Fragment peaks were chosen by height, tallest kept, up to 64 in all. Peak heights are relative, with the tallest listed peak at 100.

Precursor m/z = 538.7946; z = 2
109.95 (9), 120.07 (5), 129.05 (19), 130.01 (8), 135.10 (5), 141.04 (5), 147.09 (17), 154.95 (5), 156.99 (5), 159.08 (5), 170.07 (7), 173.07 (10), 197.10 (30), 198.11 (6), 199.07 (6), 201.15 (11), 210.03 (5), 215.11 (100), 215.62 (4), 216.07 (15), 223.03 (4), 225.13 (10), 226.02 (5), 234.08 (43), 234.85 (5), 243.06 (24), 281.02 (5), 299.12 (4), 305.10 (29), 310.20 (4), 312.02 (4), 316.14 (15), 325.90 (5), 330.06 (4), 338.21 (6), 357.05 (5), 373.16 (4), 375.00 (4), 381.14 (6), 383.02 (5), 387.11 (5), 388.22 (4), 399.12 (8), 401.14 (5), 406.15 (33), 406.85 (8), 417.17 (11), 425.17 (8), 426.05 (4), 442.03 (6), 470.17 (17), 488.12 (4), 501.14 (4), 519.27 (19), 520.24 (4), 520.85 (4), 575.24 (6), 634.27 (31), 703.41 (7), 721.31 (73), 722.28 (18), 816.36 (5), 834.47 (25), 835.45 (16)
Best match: ELLSDITASK (near certain, 99%)
Formula: C46H81N11O18; Intensity explained: 60%; Neutral mass: 1075.575 Da
Ions assigned: 147.09 y1, 234.08 y2, 305.10 y3, 406.15 y4, 519.27 y5, 634.27 y6, 721.31 y7, 834.47 y8, 243.06 b2, 129.05 y1-H2O, 816.36 y8-H2O, 225.13 b2-H2O, 338.21 b3-H2O, 425.17 b4-H2O, 215.11 a2, 520.24 y5 iso1, 722.28 y7 iso1, 835.45 y8 iso1

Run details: The digestion used trypsin. Precursors were fragmented using HCD. Fragment masses are of low resolution, good to about 0.5 m/z.